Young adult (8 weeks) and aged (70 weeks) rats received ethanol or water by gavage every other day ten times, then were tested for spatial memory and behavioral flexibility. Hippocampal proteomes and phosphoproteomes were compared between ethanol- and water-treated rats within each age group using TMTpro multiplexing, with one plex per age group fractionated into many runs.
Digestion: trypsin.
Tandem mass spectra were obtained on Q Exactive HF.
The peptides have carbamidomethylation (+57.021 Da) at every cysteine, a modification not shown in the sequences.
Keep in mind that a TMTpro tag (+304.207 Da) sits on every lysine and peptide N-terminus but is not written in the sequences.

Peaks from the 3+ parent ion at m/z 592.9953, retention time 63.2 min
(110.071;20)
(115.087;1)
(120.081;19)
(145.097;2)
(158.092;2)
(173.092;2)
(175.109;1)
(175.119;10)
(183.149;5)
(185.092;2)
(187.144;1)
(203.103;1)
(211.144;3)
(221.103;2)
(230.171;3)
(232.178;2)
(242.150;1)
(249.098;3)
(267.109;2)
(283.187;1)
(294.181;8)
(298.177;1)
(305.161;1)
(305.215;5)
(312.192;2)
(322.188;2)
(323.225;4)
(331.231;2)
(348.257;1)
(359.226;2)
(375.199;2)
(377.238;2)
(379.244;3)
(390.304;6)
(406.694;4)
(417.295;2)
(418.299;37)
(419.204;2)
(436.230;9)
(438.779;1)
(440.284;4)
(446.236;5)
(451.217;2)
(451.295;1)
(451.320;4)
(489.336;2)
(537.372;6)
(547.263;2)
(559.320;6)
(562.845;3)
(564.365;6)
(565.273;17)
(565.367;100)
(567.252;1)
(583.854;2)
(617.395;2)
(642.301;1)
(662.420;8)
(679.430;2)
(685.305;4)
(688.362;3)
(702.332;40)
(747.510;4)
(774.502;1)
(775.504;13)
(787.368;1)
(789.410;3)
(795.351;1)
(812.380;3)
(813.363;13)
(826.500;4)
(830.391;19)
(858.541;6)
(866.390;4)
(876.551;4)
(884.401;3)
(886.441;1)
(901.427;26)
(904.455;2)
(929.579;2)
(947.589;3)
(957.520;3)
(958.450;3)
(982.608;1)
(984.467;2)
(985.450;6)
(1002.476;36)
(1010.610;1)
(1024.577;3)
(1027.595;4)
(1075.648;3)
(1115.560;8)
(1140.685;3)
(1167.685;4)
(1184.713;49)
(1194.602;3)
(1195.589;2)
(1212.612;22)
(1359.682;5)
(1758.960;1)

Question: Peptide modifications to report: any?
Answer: No reportable modification.

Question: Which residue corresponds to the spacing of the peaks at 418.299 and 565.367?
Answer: The peaks are 147.068 apart, matching phenylalanine (F) with residue mass 147.068.

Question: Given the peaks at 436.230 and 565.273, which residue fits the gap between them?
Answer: Gap 129.043: glutamate (E), residue mass 129.043.

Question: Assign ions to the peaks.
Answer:
  110.071 immonium H
  120.081 immonium F
  145.097 internal-TA-CO
  158.092 y1-NH3
  173.092 internal-TA
  175.119 y1
  183.149 internal-PL-CO
  211.144 internal-PL
  249.098 internal-HE-H2O
  267.109 internal-HE
  294.181 internal-PLT-H2O
  305.161 y2-NH3
  305.215 tag ion
  312.192 internal-PLT
  322.188 y2
  390.304 a1
  406.694 y6-H2O²⁺
  418.299 b1
  419.204 y3-NH3
  436.230 y3
  451.217 y7²⁺
  537.372 a2
  547.263 y4-H2O
  565.273 y4
  565.367 b2
  662.420 b3
  685.305 y5-NH3
  702.332 y5
  747.510 a4
  775.504 b4
  812.380 y6-H2O
  813.363 y6-NH3
  830.391 y6
  858.541 b5-H2O
  876.551 b5
  884.401 y7-NH3
  901.427 y7
  929.579 b6-H2O
  947.589 b6
  984.467 y8-H2O
  985.450 y8-NH3
  1002.476 y8
  1075.648 b7
  1115.560 y9
  1194.602 y10-H2O
  1195.589 y10-NH3
  1212.612 y10
  1359.682 y11

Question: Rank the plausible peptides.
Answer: LFPLTAQHENFR [very high, 99%]

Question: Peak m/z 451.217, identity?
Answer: What appears at m/z 451.217 is y7²⁺, namely the last 7 residues (AQHENFR), charge 2+.